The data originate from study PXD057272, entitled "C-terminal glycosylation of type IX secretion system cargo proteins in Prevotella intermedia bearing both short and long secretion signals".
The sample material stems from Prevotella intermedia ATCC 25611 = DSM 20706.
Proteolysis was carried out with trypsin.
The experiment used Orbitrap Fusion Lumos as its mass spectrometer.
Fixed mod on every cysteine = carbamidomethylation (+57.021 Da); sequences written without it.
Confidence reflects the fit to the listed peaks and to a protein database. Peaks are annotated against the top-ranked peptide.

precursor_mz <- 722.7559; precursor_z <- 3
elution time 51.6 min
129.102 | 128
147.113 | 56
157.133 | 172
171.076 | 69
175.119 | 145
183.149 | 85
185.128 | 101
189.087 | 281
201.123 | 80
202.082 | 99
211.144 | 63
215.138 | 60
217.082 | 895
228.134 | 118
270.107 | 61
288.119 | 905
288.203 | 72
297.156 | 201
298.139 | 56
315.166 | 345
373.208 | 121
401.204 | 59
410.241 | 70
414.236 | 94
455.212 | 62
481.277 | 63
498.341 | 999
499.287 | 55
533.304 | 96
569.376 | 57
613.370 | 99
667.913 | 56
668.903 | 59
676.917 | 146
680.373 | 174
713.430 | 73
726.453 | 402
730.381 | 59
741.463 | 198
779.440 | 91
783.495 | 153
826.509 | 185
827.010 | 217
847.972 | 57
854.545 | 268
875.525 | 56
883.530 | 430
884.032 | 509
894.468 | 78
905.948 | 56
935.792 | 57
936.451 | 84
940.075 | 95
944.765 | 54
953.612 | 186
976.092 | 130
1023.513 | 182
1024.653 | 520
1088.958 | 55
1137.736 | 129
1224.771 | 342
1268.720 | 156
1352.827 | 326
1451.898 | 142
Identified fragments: 498.341 y4; 288.119 b3; 217.082 b2; 1024.653 y9; 884.032 y16^2 13C; 883.530 y16^2; 726.453 y13^2; 315.166 internal-INS; 1224.771 y11; 1352.827 y12; 189.087 a2; 854.545 y7; 827.010 y15^2 13C; 297.156 internal-INS-H2O; 741.463 y6; 953.612 y8; 826.509 y15^2; 157.133 internal-AI-CO; 676.917 y12^2; 175.119 y1; 1451.898 y13; 1137.736 y10; 373.208 a4; 228.134 internal-IN; 185.128 internal-AI; 613.370 y5; 202.082 internal-NS; 940.075 y17^2; 414.236 internal-NSIV; 183.149 internal-PI-CO; 201.123 internal-SI; 288.203 y2; 211.144 internal-PI; 270.107 b3-H2O; 401.204 b4; 569.376 y10^2; 667.913 y12-H2O^2
ID: SEAINSIVQSIAVIKDPILR
Posterior probability: 0.99
Calculated monoisotopic mass: 2165.2420 Da; Precursor error: +1.8 ppm; Bond coverage: 16 of 19; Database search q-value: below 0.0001; Protein match: DNA primase (dnaG, A0AAD1BIS9); Precursor neutral mass: 2165.246 Da